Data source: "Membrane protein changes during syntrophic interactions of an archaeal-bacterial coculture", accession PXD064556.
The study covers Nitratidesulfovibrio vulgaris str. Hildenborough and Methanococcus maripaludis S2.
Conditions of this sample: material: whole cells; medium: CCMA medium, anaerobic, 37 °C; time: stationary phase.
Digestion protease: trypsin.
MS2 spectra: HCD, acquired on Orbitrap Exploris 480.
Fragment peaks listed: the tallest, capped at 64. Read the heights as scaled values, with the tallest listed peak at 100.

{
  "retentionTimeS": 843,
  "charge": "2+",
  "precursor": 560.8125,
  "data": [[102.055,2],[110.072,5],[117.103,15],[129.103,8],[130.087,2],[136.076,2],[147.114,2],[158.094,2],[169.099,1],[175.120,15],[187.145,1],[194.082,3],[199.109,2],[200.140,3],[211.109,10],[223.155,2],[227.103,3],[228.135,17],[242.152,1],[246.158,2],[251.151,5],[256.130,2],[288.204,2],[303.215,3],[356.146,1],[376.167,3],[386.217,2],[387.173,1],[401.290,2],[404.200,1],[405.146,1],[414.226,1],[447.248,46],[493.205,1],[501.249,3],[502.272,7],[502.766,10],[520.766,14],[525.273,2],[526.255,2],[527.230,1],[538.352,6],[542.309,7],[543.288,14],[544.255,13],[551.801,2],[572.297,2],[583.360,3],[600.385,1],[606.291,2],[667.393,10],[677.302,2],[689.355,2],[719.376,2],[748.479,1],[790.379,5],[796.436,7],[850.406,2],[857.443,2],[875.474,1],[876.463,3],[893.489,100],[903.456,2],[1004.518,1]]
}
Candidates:
#1 VQPEEHLLR (prob. 99%)
Modifications: none | Formula: C49H81N15O15 | Explained intensity: 67% | Protein match: Uncharacterized protein (DVU_2556, Q728P7)
Peak assignments: Imm-E (102.055), Imm-H (110.072), y1-NH3 (158.094), y1 (175.120), internal PE-CO (199.109), a2 (200.140), b2-NH3 (211.109), internal HL-CO (223.155), internal PE (227.103), b2 (228.135), internal HL (251.151), y2 (288.204), internal PEE (356.146), y3 (401.290), y7²⁺ (447.248), internal PEEH (493.205), y8-H2O²⁺ (502.272), y8-NH3²⁺ (502.766), y4 (538.352), precursor-H2O²⁺ (551.801), internal PEEHL (606.291), y5 (667.393), internal PEEHLL (719.376), y6 (796.436), y7-H2O (875.474), y7-NH3 (876.463), y7 (893.489), y8-NH3 (1004.518)